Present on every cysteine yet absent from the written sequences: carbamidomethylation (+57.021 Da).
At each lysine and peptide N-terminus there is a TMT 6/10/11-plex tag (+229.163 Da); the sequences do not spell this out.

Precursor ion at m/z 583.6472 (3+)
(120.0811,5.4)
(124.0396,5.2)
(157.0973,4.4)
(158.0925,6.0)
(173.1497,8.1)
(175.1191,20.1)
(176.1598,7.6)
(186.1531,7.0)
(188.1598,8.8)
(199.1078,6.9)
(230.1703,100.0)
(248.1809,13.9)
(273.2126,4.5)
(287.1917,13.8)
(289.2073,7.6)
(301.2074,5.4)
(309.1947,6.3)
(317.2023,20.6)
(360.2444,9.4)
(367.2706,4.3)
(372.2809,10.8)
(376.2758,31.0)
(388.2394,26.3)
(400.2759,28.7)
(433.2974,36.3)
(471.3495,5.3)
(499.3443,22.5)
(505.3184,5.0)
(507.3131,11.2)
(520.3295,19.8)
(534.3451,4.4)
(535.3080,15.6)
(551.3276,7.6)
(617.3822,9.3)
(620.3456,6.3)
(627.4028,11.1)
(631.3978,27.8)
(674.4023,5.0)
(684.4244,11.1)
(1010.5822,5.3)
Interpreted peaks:
y1: 376.2758
y2: 433.2974
y4: 617.3822
y4^2: 309.1947
y5: 674.4023
b1: 287.1917
b2: 400.2759
b3: 499.3443
b4: 627.4028
b5: 684.4244
a2: 372.2809
a3: 471.3495
whole tag: 230.1703
Peptide matches:
  GLVQGM[+15.9949]DEGP[+15.9949]AGK [low]
Measured neutral mass: 1747.920 Da

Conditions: Digestion was done with trypsin. Measured on Q Exactive HF (HCD).